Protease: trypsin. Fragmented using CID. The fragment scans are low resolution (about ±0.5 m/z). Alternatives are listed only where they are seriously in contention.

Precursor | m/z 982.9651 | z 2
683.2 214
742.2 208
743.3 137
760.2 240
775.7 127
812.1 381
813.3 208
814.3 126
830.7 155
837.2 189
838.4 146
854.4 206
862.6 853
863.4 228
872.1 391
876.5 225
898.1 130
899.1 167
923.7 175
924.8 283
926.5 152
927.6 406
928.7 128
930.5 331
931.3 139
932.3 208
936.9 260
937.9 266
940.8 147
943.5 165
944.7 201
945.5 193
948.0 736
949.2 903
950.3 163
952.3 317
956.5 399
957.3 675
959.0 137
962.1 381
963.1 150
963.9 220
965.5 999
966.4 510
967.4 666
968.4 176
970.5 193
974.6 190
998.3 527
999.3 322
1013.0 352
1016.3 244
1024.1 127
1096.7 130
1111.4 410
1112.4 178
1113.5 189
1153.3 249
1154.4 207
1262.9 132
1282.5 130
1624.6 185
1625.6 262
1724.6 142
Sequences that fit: {"[Carbamidomethyl]-AIVGNNDLLWEDYEEK": 0.35, "something else": 0.65}
Precursor neutral mass: 1963.916 Da
Fragment ions: 683.2: y5+, 812.1: y6+, 813.3: y6+ isotope, 854.4: b8+, 862.6: y14++, 967.4: b9+, 968.4: b9+ isotope, 998.3: y7+, 999.3: y7+ isotope, 1111.4: y8+, 1112.4: y8+ isotope, 1282.5: b11+, 1624.6: y13+